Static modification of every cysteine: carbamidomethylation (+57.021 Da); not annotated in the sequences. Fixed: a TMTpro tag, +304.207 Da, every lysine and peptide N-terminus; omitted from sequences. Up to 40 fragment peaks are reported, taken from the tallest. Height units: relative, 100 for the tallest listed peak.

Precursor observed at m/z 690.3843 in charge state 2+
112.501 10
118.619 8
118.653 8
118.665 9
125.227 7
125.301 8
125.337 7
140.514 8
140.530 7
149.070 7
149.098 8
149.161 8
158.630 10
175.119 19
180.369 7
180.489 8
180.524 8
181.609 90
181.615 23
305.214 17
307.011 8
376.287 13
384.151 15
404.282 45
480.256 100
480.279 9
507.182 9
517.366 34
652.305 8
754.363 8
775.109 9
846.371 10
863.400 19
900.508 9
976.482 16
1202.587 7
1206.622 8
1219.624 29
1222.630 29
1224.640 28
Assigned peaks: 175.119 [y1] | 480.256 [y4] | 652.305 [y6] | 863.400 [y8] | 976.482 [y9] | 404.282 [b1] | 517.366 [b2] | 900.508 [b6] | 846.371 [y8-NH3] | 376.287 [a1] | 384.151 [int PNGD] | 305.214 [cleaved tag]
Peptide: VIPNGDGTFR
Assignment confidence: near certain
Close rivals: none
Modified residues: only the fixed ones | Formula: C55[13C]7H99N15[15N]2O18 | Error: +0.8 ppm | Intensity explained: 44% | Backbone bonds with an ion: 5 of 9 | Precursor neutral mass: 1378.754 Da | Residues the ladder does not order: P3-N4, G5-D6, G7-F9

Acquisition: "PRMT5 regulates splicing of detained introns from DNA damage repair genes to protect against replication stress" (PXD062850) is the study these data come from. Organism(s): Homo sapiens. Recorded for this sample: material: Merkel cell carcinoma cells. Protease used: trypsin. For these measurements the instrument was Orbitrap Eclipse and fragmentation was done by HCD.